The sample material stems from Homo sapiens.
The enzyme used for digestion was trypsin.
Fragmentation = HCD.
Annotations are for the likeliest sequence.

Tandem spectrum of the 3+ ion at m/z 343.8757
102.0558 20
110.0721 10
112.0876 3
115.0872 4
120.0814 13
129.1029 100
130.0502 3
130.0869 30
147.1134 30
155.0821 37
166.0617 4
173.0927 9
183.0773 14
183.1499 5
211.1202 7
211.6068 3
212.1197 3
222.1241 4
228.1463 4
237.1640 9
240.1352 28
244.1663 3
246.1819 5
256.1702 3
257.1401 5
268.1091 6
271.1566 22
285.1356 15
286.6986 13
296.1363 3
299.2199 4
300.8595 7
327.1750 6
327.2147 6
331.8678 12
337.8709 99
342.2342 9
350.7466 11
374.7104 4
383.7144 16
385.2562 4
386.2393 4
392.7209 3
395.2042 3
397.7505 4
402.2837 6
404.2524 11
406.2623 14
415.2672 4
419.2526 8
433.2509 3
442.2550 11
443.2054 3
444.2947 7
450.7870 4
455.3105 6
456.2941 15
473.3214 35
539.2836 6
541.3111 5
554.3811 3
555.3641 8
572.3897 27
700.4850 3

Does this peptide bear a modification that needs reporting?
No.

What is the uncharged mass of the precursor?
1028.605 Da, found by subtracting 1.00728 from the m/z and multiplying the difference by 3.

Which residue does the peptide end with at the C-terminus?
K, lysine.

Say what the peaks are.
y1 147.1134, y2 246.1819, y3 402.2837, y4 473.3214, y4^2 237.1640, y5 572.3897, y5^2 286.6986, y6 700.4850, y6^2 350.7466, y7^2 415.2672, y8^2 450.7870, y8^3 300.8595, b7^2 392.7209, b8^2 442.2550, y1-H2O 129.1029, y1-NH3 130.0869, y3-NH3 385.2562, y4-H2O 455.3105, y4-NH3 456.2941, y5-NH3 555.3641, y6-NH3^2 342.2342, y7-H2O^2 406.2623, b2-H2O 183.0773, b5-H2O 539.2836, b7-H2O^2 383.7144, b8-H2O^2 433.2509, a1 102.0558, a2 173.0927, precursor-H2O^3 337.8709, internal AR 228.1463, internal VAR 327.2147, imm R-NH3 112.0876

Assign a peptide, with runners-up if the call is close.
EAEKVARVK, probability 99%